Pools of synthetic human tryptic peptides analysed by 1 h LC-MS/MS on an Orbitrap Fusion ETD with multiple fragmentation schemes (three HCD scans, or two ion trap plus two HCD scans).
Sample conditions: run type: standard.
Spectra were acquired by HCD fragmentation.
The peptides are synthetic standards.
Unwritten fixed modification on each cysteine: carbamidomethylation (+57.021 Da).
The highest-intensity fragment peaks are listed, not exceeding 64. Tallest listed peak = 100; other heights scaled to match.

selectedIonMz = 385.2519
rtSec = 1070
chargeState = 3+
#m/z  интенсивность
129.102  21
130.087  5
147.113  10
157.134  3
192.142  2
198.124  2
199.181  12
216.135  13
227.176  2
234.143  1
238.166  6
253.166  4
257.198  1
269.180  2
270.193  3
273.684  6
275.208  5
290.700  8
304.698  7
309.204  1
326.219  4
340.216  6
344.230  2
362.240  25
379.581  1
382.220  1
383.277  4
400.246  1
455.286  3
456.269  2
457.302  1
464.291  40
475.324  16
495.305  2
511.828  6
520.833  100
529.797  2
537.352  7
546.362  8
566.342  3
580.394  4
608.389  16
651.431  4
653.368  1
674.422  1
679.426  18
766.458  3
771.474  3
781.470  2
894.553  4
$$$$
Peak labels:
  129.102 y1-H2O+
  130.087 y1-NH3+
  147.113 y1+
  192.142 b3++
  198.124 SK-H2O internal
  199.181 a2+
  216.135 SK internal
  227.176 b2+
  238.166 y4++
  257.198 y2-H2O+
  269.180 b5++
  270.193 LR internal
  273.684 y5++
  275.208 y2+
  304.698 b6++
  309.204 y6++
  340.216 b7++
  344.230 y3-H2O+
  362.240 y3+
  379.581 precursor-NH3+++
  382.220 RPGA internal
  383.277 b3+
  455.286 y9-H2O++
  464.291 y9++
  475.324 y4+
  511.828 y10-H2O++
  520.833 y10++
  537.352 b5+
  546.362 y5+
  580.394 a6+
  608.389 b6+
  651.431 a7+
  674.422 y7+
  679.426 b7+
  771.474 y8+
Peptide matches: {"LLRPGAAISKK": "very strong"}
Modified residues: none
Molecular formula: C52H96N16O13
Theoretical neutral mass: 1152.7343 Da
Error: -0.4 ppm
Matched intensity: 90%
Cleavages seen: 10 of 10